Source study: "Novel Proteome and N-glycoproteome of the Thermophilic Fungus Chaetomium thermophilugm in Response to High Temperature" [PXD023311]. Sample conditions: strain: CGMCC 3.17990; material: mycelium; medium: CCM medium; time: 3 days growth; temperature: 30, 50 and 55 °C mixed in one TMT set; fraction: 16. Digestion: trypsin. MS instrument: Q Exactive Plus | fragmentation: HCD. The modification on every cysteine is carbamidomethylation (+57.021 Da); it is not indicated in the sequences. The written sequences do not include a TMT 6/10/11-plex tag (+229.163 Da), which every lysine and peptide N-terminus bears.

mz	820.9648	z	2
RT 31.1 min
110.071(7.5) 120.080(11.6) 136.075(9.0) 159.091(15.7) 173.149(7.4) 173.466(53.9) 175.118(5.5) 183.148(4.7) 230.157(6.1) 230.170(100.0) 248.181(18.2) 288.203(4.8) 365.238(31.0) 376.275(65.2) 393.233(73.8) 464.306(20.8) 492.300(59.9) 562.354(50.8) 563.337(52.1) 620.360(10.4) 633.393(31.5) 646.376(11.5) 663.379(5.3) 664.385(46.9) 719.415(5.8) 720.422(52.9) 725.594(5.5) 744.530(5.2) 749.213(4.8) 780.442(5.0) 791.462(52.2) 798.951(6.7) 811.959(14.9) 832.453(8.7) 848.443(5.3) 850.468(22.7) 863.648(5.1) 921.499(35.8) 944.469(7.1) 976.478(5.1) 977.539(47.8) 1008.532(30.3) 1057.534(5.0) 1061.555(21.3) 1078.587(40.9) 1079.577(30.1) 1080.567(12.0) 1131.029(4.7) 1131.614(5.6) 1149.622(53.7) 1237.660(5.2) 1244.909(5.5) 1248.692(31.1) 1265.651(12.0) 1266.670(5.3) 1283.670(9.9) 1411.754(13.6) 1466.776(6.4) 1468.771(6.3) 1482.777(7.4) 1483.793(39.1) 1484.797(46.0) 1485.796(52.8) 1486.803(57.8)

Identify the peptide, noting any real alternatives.
1. YVATWASAWK (99%)

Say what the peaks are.
230.170  cleaved tag
393.233  b1
376.275  y1
492.300  b2
1149.622  y8
720.422  y4
791.462  y5
563.337  b3
562.354  y2
977.539  y6
664.385  b4
1078.587  y7
921.499  b6
633.393  y3
1248.692  y9
365.238  a1
1008.532  b7
1079.577  b8
850.468  b5
1061.555  b8-H2O
464.306  a2
159.091  immonium W
811.959  prec-H2O^2
1265.651  b9
646.376  b4-H2O
136.075  immonium Y
832.453  b5-H2O
1131.614  y8-H2O
1237.660  a9

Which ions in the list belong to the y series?
y1, y2, y3, y4, y5, y6, y7, y8 and y9.

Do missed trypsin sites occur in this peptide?
Missed sites: 0.

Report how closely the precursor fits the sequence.
The calculated m/z comes out at 820.9637, for an error of +1.4 ppm.

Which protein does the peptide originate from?
Eukaryotic translation initiation factor 3 subunit B (PRT1, G0RXS6, Chaetomium thermophilum), residues 593 to 602.